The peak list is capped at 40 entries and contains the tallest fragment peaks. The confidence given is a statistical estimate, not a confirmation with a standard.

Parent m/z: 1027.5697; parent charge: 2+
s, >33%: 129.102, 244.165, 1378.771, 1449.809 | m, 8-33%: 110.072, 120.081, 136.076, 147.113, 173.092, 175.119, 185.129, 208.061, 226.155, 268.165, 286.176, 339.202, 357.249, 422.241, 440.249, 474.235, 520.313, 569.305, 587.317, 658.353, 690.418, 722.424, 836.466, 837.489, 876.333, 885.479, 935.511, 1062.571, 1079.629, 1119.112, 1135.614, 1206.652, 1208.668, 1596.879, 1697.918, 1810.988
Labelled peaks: y1 +K 147.113, y2 +P 244.165, y3 +L 357.249, y4 +Y 520.313, y6 +GL 690.418, y7 +F 837.489, y9 +NK 1079.629, y10 +E 1208.668, y12 +GI 1378.771, y13 +A 1449.809, y14 +F 1596.879, y17++ +TAT 935.511, b2 +LA 185.129, b3 +T 286.176, b17 1810.988, y1-H2O 129.102, y2-H2O 226.155, b3-H2O 268.165, b4-H2O 339.202, b5-H2O 440.249, b6-H2O 587.317, b7-H2O 658.353, internal AT 173.092, imm F 120.081, imm Y 136.076
Plausible peptides: {"LATATFAGIENKFGLYLPK": "99%"}
Mods: none
Chemical formula: C98H152N22O26
Theoretical neutral mass: 2053.1248 Da
Error: +0.0 ppm
Intensity explained: 76%
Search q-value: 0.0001
Protein: Electrogenic aspartate/glutamate antiporter SLC25A12, mitochondrial (SLC25A12, O75746)
Location: 641-659
Protein's organism: Homo sapiens
Precursor neutral mass: 2053.125 Da
Residues the ladder does not order: L1-A2, A4-T5, G8-I9, N11-K12, G14-L15

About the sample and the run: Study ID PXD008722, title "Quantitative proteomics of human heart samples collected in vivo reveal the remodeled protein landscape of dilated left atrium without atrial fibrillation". Sample source (organism): Homo sapiens. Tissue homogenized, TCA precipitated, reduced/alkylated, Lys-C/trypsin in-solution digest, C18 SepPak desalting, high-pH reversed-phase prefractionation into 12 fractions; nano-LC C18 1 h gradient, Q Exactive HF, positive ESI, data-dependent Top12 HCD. Protease used: trypsin. Fragmentation: HCD.